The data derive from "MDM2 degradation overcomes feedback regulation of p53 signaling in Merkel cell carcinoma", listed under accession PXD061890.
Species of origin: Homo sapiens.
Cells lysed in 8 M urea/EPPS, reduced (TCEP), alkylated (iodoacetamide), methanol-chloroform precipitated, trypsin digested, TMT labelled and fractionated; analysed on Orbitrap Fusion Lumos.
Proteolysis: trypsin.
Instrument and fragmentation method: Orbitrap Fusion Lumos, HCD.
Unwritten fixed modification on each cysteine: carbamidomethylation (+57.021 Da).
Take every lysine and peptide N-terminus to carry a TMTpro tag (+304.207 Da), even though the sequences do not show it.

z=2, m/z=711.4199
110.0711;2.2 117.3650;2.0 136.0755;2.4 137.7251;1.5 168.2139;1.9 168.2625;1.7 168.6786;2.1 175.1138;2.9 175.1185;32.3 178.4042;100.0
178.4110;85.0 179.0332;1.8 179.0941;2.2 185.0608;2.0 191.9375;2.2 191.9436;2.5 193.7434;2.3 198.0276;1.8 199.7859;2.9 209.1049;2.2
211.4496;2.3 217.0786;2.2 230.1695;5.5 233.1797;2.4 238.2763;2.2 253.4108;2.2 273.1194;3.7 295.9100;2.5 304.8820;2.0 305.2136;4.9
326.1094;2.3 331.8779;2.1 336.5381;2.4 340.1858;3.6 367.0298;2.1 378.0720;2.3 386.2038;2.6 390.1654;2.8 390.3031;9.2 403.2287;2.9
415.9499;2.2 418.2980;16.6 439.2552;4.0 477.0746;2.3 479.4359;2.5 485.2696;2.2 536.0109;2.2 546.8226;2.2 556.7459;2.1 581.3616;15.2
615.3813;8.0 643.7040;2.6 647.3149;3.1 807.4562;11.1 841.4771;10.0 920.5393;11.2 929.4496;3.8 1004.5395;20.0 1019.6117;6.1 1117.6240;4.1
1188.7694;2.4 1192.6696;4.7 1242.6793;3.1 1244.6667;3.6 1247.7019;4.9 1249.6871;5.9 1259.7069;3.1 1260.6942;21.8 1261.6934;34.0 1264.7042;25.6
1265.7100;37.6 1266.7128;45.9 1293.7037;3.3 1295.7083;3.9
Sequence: IYPELVLDR
Conf.: high, 99%
Modified residues: only the fixed ones
Calculated monoisotopic mass: 1420.8251 Da
Error: +0.1 ppm
Backbone bonds with an ion: 6 of 8
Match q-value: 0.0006
Source protein: Protocadherin beta-14 (PCDHB14, Q9Y5E9)
Species: Homo sapiens
Residues the ladder does not order: P3-E4, L7-D8
Annotated peaks: 175.1185 = y(1), 403.2287 = y(3), 615.3813 = y(5), 841.4771 = y(7), 1004.5395 = y(8), 418.2980 = b(1), 581.3616 = b(2), 807.4562 = b(4), 920.5393 = b(5), 1019.6117 = b(6), 273.1194 = y(2)-NH3, 386.2038 = y(3)-NH3, 485.2696 = y(4)-NH3, 390.3031 = a(1), 340.1858 = internal PEL, 390.1654 = internal YPE, 439.2552 = internal PELV, 136.0755 = immonium Y, 305.2136 = tag ion